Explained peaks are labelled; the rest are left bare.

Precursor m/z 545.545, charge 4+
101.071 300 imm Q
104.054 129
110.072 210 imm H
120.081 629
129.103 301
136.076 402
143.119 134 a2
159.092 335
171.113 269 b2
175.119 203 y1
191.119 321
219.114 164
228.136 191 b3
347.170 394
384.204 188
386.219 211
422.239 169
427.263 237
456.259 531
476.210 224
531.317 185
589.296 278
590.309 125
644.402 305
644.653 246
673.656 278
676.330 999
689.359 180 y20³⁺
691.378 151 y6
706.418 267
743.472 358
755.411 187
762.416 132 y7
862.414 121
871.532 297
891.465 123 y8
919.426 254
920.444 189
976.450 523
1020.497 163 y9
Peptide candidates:
* LGGIGHVVAQQVEEATGKETR | 90%
Share of listed intensity explained: 19%
Bonds covered: 8 of 20
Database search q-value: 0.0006
Protein: ATP-dependent 6-phosphofructokinase (pfkA, A0A1M6DFJ2)
Residues: 264-284
Neutral mass: 2178.151 Da
Residues the ladder does not order: I4-V12, T16-T20
Probable second peptide in the scan: LGGWSLEGDR [z=2] - 347.17 [y3]; 476.21 [y4]; 589.30 [y5]; 676.33 [y6]; 862.41 [y7]; 919.43 [y8]; 976.45 [y9]

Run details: The sample was prepared from Desulfofundulus sp. TPOSR. Conditions of this sample: strain: TPOSR (DSM 110707); genome: GCF_011393055.1; material: cells; treatment: lactate (20 mM) as electron donor; time: mid-exponential phase. Proteins were cut into peptides with trypsin. Fragmentation: HCD; instrument: Orbitrap Exploris 480.